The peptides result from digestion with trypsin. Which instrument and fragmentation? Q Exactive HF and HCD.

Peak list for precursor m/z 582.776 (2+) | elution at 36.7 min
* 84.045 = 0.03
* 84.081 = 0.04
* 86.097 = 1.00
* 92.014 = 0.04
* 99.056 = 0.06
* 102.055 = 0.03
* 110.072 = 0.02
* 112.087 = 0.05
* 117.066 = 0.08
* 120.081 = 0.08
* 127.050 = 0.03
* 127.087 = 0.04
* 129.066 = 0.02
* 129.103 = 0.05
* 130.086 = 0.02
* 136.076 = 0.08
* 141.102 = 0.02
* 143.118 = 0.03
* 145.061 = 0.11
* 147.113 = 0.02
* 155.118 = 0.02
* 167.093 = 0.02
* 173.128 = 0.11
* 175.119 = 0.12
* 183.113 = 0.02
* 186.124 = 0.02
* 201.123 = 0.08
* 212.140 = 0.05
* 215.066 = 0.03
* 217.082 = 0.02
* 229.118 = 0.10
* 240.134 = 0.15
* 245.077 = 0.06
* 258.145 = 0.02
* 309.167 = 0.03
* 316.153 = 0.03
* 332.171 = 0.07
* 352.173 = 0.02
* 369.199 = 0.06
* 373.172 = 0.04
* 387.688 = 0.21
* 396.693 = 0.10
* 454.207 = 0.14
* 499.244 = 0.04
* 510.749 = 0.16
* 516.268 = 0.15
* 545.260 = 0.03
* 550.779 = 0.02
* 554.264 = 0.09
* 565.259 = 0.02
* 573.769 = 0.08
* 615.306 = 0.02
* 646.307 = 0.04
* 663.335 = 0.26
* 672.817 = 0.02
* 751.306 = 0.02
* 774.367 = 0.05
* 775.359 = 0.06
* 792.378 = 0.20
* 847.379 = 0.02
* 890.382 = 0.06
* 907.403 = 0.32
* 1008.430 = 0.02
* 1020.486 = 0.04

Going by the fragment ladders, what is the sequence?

Precursor (2+) at m/z 582.776: neutral mass 1163.537 Da.

y fragments, read from the C-terminus, starting with one water and one proton (19.018):
y1 175.119: +156.101 = R
y2 369.199: +194.080 = H(+57.02)
y3 516.268: +147.069 = F
y4 663.335: +147.067 = F
y5 792.378: +129.043 = E
y6 907.403: +115.025 = D
y7 1020.486: +113.083 = L/I
MH+ - last y ion: 144.06 = maybe G + S; order not shown

b series, reading in from the N-terminus, initial value a proton (1.007):
b2 145.061: +144.054 = maybe G + S; order not shown
b3 258.145: +113.084 = L/I
b4 373.172: +115.027 = D

Partial sequence: {144.054}LDEFFH(cam)R. L stands for leucine or isoleucine, which have the same mass.

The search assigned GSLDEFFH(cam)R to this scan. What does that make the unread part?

GS weighs 144.053, for the gap of 144.054.
Total: 1163.536 Da calculated, 1163.537 Da from the precursor.

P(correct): 90%
Fragment annotation: 175.12 is y1, 369.20 is y2, 516.27 is y3, 663.34 is y4, 332.17 is y4++, 792.38 is y5, 396.69 is y5++, 907.40 is y6, 454.21 is y6++, 1020.49 is y7, 510.75 is y7++, 554.26 is y8++, 145.06 is b2, 258.15 is b3, 373.17 is b4, 352.17 is y2-NH3, 499.24 is y3-NH3, 646.31 is y4-NH3, 774.37 is y5-H2O, 775.36 is y5-NH3, 387.69 is y5-H2O++, 890.38 is y6-NH3, 545.26 is y8-H2O++, 127.05 is b2-H2O, 240.13 is b3-H2O, 117.07 is a2, 573.77 is p-H2O++, 173.13 is int(SL-CO), 183.11 is int(SL-H2O), 201.12 is int(SL), 217.08 is int(DE-CO), 229.12 is int(LD), 245.08 is int(DE), 316.15 is int(SLD), 84.05 is Imm-E-H2O, 86.10 is Imm-L/I, 102.06 is Imm-E, 110.07 is Imm-H, 112.09 is Imm-R-NH3, 120.08 is Imm-F